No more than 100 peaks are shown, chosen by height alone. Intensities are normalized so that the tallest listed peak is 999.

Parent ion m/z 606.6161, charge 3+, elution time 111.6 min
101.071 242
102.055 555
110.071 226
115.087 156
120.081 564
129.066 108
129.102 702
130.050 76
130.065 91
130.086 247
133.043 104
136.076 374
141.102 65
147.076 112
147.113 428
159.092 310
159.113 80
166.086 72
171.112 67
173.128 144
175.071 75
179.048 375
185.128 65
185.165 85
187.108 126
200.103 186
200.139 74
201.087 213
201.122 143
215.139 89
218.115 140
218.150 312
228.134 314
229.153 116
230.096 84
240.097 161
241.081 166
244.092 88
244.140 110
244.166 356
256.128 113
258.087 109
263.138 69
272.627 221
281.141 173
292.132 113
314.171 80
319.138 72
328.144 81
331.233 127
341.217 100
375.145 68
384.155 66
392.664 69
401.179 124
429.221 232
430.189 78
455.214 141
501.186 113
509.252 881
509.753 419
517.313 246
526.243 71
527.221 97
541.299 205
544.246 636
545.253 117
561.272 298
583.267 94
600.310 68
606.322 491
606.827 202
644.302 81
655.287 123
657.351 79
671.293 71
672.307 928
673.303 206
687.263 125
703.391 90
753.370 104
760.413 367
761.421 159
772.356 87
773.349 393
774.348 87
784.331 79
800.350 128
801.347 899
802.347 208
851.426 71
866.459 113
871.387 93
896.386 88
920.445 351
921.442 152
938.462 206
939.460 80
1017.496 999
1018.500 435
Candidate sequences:
1. SRANDQEPC[Carbamidomethyl]GWWLAK [confident]
Modified residues: carbamidomethylation on C9; Calculated mass: 1816.8315 Da; Precursor mass error: -2.8 ppm; Intensity explained: 57%; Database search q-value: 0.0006; Species: Homo sapiens; Precursor neutral mass: 1816.826 Da
Marked peaks:
1017.496,y(8)
672.307,b(6)
801.347,b(7)
509.252,y(8)++
129.102,y(1)-H2O
544.246,b(5)
102.055,E immonium
1018.500,y(8) M+1
147.113,y(1)
509.753,y(8)++ M+1
773.349,a(7)
760.413,y(6)
920.445,y(7)
218.150,y(2)
159.092,W immonium
130.086,y(1)-NH3
517.313,y(4)
101.071,Q immonium
429.221,b(4)
272.627,b(5)++
802.347,b(7) M+1
761.421,y(6) M+1
921.442,y(7) M+1
201.122,y(2)-NH3
800.350,int(PC[Carbamidomethyl]GWWL)
331.233,y(3)
401.179,b(7)++
545.253,b(5) M+1
244.140,b(2)
133.043,C(cam) immonium
527.221,b(5)-NH3
703.391,y(5)
244.092,int(DQ)
774.348,a(7) M+1
328.144,b(6)-NH3++
430.189,int(GWW)
200.139,y(2)-H2O
392.664,b(7)-NH3++
185.128,int(LA)

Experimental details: The sample was prepared from Homo sapiens. Sample conditions: material: brain; extract: sarkosyl-insoluble fraction; method: label-free LC-MS/MS, Q Exactive Plus. The proteins were cleaved with trypsin. The technique used to fragment the peptides was HCD.